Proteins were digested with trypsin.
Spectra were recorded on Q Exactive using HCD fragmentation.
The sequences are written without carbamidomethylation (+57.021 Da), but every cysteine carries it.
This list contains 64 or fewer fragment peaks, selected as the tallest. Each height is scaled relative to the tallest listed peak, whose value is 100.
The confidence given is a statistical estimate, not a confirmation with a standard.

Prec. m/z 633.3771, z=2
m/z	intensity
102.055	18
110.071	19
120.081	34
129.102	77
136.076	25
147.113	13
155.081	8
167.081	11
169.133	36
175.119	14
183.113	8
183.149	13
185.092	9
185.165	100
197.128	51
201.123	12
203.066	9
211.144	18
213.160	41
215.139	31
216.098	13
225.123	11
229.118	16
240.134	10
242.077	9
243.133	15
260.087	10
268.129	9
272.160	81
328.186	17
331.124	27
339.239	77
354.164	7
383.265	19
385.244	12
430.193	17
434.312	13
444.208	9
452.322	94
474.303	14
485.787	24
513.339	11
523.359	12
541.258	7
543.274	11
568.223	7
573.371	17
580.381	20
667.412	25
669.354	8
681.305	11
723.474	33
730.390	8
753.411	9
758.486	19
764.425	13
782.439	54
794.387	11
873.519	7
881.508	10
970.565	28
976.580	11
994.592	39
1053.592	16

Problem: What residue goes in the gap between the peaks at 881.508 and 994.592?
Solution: A gap of 113.084 fits leucine or isoleucine (L/I), residue mass 113.084.

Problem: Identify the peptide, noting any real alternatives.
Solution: VLDSGAPIKIPVG
Posterior probability: 99%
Other candidates: none close

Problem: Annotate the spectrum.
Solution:
185.165: a2
213.160: b2
216.098: int(SGA)
242.077: int(DSG-H2O)
260.087: int(DSG)
272.160: y3
328.186: b3
331.124: int(DSGA)
339.239: int(PIK)
385.244: y4
452.322: int(PIKI)
513.339: y5
543.274: b6
723.474: y7
753.411: b8
881.508: b9
976.580: b10-H2O
994.592: b10
1053.592: y11